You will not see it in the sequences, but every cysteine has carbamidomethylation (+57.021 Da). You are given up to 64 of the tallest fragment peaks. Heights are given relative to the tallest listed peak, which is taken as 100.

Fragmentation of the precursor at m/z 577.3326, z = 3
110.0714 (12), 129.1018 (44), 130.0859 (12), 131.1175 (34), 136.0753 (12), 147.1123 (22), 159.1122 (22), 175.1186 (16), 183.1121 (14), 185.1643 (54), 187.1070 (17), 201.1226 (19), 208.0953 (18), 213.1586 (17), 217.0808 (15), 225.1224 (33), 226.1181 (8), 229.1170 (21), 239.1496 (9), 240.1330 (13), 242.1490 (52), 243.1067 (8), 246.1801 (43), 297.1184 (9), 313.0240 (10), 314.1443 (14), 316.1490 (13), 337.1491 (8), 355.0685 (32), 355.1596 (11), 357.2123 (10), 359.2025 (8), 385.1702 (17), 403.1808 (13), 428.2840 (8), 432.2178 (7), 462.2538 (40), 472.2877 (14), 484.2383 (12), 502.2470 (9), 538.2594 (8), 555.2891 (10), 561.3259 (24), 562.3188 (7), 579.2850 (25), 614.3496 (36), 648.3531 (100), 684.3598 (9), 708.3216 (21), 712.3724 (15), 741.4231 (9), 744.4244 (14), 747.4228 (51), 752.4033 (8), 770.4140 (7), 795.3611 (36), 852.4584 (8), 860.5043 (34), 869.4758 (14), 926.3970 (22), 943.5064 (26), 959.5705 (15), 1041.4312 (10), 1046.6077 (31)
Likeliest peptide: LQANQKSVLVSVSEVK picked at isotope +1
Reliability: 0.90
Calculated mass: 1727.9781 Da | Matched intensity: 62% | Bonds covered: 11 of 15 | Protein match: Tripartite motif-containing protein 16 (TRIM16, O95361) | Protein positions: 197-212 | Protein's organism: Homo sapiens | Observed mass: 1728.976 Da (M+1 peak) | Order not fixed by the main ion series: L1-Q2, A3-Q5, S13-E14
Peak labels:
- 129.1018: y1-H2O
- 130.0859: y1-NH3
- 147.1123: y1
- 159.1122: int SV-CO
- 185.1643: int VL-CO
- 187.1070: int SV
- 201.1226: int EV-CO
- 213.1586: int VL
- 217.0808: int SE
- 225.1224: b2-NH3
- 229.1170: int EV
- 242.1490: b2
- 243.1067: int NQ
- 246.1801: y2
- 314.1443: int QAN
- 316.1490: int VSE
- 357.2123: y3-H2O
- 403.1808: int SVSE
- 428.2840: int KSVL
- 462.2538: y4
- 538.2594: b5-NH3
- 555.2891: b5
- 561.3259: y5
- 648.3531: y6
- 744.4244: y14++
- 747.4228: y7
- 752.4033: b7-H2O
- 770.4140: b7
- 852.4584: b8-NH3
- 860.5043: y8
- 869.4758: b8
- 959.5705: y9
- 1046.6077: y10

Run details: The material is from Homo sapiens. The peptides come from proteins digested with trypsin. Fragmentation was done with HCD.